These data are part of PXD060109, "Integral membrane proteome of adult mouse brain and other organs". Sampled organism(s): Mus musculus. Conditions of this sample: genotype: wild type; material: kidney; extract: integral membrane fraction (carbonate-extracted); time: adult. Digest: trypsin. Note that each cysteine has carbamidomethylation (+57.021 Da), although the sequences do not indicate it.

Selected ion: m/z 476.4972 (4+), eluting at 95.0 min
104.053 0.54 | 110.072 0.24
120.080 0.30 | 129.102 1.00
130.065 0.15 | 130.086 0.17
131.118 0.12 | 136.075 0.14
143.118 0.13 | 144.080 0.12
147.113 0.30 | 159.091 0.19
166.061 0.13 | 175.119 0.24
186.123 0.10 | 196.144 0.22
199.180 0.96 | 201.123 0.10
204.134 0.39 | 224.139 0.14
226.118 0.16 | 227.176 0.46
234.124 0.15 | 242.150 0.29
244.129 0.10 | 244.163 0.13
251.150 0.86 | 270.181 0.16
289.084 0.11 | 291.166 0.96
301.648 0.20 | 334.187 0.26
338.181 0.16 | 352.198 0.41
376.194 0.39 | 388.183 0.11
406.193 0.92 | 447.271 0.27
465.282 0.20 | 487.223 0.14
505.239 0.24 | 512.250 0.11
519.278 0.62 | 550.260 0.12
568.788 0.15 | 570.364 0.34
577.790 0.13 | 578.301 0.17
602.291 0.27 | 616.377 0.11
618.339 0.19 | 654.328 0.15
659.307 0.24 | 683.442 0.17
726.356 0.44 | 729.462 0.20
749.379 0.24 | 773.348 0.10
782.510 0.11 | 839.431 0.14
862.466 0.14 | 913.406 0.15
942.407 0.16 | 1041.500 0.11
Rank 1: LHTIMDSDKIMVLDSGK
Probability: 99%
PTMs: none | Error: +0.3 ppm | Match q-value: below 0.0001 | Observed mass: 1901.960 Da | Order taken from the database: L1-H2, D6-D8
Fragment annotation:
immonium M	104.053
immonium H	110.072
y1-H2O+	129.102
y1-NH3+	130.086
y1+	147.113
y2-H2O+	186.123
y2+	204.134
b4-H2O++	224.139
DK internal	244.129
b2+	251.150
y3+	291.166
b3-H2O+	334.187
b3+	352.198
y4-H2O+	388.183
y4+	406.193
b4-H2O+	447.271
b4+	465.282
b9-H2O++	512.250
y5+	519.278
b10-H2O++	568.788
b10++	577.790
y6+	618.339
y12++	654.328
y7+	749.379
y8+	862.466
b8+	913.406
b9+	1041.500
Probable co-eluting peptide: LIIQWNGPESNR, charge 3, m/z 476.25; its peaks: y1+ 175.119, b2+ 227.176, y3+ 376.194, y4+ 505.239, y5+ 602.291, y6+ 659.307, y7+ 773.348